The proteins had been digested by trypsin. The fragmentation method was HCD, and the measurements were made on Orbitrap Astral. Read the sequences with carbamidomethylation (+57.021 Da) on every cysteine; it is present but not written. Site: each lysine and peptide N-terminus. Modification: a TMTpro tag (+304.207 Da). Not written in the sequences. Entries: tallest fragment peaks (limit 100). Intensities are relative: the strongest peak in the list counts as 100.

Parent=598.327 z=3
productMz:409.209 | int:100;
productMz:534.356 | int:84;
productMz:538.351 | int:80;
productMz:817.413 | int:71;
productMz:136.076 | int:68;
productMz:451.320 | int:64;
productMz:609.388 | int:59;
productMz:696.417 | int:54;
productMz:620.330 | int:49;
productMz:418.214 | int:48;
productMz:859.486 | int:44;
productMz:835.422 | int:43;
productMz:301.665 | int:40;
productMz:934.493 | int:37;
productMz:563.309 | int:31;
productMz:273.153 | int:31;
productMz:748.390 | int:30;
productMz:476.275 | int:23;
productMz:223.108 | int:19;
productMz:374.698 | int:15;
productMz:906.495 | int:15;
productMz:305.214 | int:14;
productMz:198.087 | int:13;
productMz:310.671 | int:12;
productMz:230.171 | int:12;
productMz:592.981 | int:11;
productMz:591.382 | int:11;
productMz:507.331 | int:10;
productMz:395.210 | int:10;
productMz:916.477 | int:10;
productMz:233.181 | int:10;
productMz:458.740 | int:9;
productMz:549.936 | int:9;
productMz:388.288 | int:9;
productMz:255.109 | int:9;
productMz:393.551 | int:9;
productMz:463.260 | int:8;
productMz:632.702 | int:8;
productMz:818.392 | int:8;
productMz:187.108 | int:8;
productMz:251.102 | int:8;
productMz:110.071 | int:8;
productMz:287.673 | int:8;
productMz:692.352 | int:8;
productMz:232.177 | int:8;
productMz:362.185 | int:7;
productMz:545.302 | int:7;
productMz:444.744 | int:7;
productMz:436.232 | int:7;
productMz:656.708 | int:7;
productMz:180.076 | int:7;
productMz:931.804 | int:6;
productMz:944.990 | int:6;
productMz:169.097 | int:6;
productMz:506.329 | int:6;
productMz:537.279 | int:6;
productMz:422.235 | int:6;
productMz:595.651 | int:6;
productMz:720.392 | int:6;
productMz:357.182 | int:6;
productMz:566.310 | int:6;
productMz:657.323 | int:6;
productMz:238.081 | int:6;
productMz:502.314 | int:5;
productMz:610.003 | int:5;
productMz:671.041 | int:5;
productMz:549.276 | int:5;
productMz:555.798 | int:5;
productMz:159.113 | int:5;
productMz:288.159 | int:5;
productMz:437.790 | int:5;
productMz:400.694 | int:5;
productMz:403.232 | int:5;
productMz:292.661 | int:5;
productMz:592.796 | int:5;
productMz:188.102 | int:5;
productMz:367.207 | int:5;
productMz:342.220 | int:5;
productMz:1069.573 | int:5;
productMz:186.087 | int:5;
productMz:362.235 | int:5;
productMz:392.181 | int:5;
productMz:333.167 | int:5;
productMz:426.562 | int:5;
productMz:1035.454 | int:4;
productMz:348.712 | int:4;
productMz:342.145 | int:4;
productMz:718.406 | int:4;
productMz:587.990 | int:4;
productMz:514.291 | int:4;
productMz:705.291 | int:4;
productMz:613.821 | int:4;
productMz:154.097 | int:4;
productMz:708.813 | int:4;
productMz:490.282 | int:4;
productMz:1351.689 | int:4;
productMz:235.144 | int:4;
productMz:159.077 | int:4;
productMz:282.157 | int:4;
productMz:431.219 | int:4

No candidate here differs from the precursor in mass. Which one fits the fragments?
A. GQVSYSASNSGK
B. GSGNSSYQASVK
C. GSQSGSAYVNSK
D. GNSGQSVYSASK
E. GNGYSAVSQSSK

GNSGQSVYSASK, labeled D.

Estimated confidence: confident
Labelled peaks:
| m/z | ion |
|---|---|
| 538.351 | y2 |
| 817.413 | b6-18 |
| 136.076 | immonium Y |
| 451.320 | y1 |
| 609.388 | y3 |
| 696.417 | y4 |
| 620.330 | b4 |
| 859.486 | y5 |
| 835.422 | b6 |
| 934.493 | b7 |
| 563.309 | b3 |
| 748.390 | b5 |
| 476.275 | b2 |
| 223.108 | int(YS-28) |
| 906.495 | a7 |
| 305.214 | tag ion |
| 591.382 | y3-18 |
| 916.477 | b7-18 |
| 818.392 | b6-17 |
| 187.108 | int(SV) |
| 251.102 | int(YS) |
| 545.302 | b3-18 |
| 169.097 | int(SV-18) |
| 720.392 | a5 |
| 159.113 | int(SV-28) |
| 186.087 | int(GQ) |
| 362.235 | b1 |
| 348.712 | y4^2+ |
| 514.291 | y7-18^2+ |
| 159.077 | int(SA) |